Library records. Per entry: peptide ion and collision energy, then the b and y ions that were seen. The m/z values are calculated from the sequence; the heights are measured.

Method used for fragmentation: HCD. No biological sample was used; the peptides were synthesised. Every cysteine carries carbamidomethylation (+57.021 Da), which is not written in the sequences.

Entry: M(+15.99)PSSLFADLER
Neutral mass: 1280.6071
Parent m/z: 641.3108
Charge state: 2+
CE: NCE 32
175.12,269 = y1;
245.10,591 = b2;
304.16,71 = y2;
332.13,123 = b3;
375.69,29 = y6(2+);
417.25,469 = y3;
419.16,59 = b4;
432.23,17 = y7(2+);
532.27,303 = y4;
567.79,173 = y10(2+);
603.31,674 = y5;
679.31,15 = b6;
750.38,999 = y6;
863.46,315 = y7;
865.38,20 = b8;
950.49,579 = y8;
1037.53,555 = y9;
1134.58,251 = y10

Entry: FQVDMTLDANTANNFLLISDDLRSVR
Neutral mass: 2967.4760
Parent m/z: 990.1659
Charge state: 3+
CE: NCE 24
175.12,65 = y1;
276.13,999 = b2;
375.20,208 = b3;
474.25,51 = y8(2+);
490.23,166 = b4;
587.33,53 = y10(2+);
621.27,119 = b5;
643.88,54 = y11(2+);
722.32,102 = b6;
835.40,86 = b7;
866.97,44 = y15(2+);
917.49,119 = y16(2+);
947.49,75 = y8;
974.52,232 = y17(2+);
1010.03,254 = y18(2+);
1067.55,467 = y19(2+);
1124.09,296 = y20(2+);
1174.61,390 = y21(2+);
1240.13,140 = y22(2+);
1297.65,291 = y23(2+);
1304.64,50 = b23(2+);
1347.18,281 = y24(2+);
1348.16,919 = b24(2+)

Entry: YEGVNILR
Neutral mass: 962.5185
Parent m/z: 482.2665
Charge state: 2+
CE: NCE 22
175.12,37 = y1;
258.17,1 = y4(2+);
288.20,55 = y2;
293.11,540 = b2;
307.70,1 = y5(2+);
336.21,4 = y6(2+);
350.13,75 = b3;
400.73,11 = y7(2+);
401.29,28 = y3;
449.20,39 = b4;
515.33,205 = y4;
563.25,6 = b5;
614.40,44 = y5;
671.42,999 = y6;
676.33,11 = b6;
789.41,4 = b7;
800.46,139 = y7

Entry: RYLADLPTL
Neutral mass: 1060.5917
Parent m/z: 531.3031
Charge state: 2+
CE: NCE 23
132.10,84 = y1;
233.15,23 = y2;
310.16,4 = b5(2+);
320.17,4 = b2;
330.20,513 = y3;
366.71,40 = b6(2+);
415.23,86 = b7(2+);
433.26,15 = b3;
443.29,10 = y4;
465.76,99 = b8(2+);
504.29,21 = b4;
558.31,2 = y5;
619.32,232 = b5;
629.35,2 = y6;
732.40,999 = b6;
742.43,1 = y7;
829.46,1 = b7;
930.50,122 = b8

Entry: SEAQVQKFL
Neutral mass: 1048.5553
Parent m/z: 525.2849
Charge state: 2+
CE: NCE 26
132.10,242 = y1;
217.08,999 = b2;
279.17,308 = y2;
288.12,273 = b3;
381.73,39 = y6(2+);
386.20,130 = b7(2+);
407.27,401 = y3;
416.18,298 = b4;
417.25,160 = y7(2+);
459.74,86 = b8(2+);
481.77,16 = y8(2+);
515.25,276 = b5;
535.32,358 = y4;
634.39,529 = y5;
643.30,232 = b6;
762.45,268 = y6;
771.40,224 = b7;
833.49,764 = y7;
918.47,374 = b8;
962.53,14 = y8

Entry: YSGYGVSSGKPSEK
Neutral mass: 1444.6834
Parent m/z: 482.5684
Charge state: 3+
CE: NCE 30
147.11,362 = y1;
251.10,331 = b2;
308.12,140 = b3;
323.18,50 = y6(2+);
363.19,68 = y3;
410.21,164 = y8(2+);
459.75,52 = y9(2+);
460.24,501 = y4;
488.26,442 = y10(2+);
569.79,194 = y11(2+);
598.30,720 = y12(2+);
641.82,755 = y13(2+);
645.36,148 = y6;
732.39,258 = y7;
819.42,999 = y8;
918.49,139 = y9;
975.51,296 = y10

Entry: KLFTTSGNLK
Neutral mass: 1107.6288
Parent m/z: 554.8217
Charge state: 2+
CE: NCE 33
147.11,156 = y1;
242.19,148 = b2;
260.20,74 = y2;
374.24,55 = y3;
389.25,80 = b3;
431.26,111 = y4;
481.77,8 = b9(2+);
490.30,23 = b4;
518.29,160 = y5;
591.35,18 = b5;
619.34,248 = y6;
678.38,14 = b6;
720.39,408 = y7;
735.40,29 = b7;
849.45,182 = b8;
867.46,999 = y8;
962.53,73 = b9;
980.54,459 = y9

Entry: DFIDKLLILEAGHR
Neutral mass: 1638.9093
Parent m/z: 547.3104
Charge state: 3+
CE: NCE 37
156.59,32 = y2(2+);
175.12,432 = y1;
185.10,23 = y3(2+);
220.62,37 = y4(2+);
263.10,265 = b2;
285.14,18 = y5(2+);
312.18,62 = y2;
341.69,53 = y6(2+);
369.20,339 = y3;
376.19,104 = b3;
398.23,15 = y7(2+);
440.24,920 = y4;
491.21,96 = b4;
569.28,999 = y5;
575.36,27 = y10(2+);
619.31,89 = b5;
632.87,18 = y11(2+);
682.36,812 = y6;
732.39,398 = b6;
733.41,180 = b13(2+);
795.45,343 = y7;
845.48,395 = b7;
908.53,266 = y8;
958.56,112 = b8;
1021.62,107 = y9

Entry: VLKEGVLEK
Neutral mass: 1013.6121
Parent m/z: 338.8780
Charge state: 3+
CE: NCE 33
147.11,830 = y1;
213.16,106 = b2;
276.16,668 = y2;
389.24,715 = y3;
401.74,315 = y7(2+);
458.28,54 = y8(2+);
470.30,36 = b4;
488.31,79 = y4;
527.32,271 = b5;
545.33,536 = y5;
626.39,20 = b6;
674.37,999 = y6;
802.47,299 = y7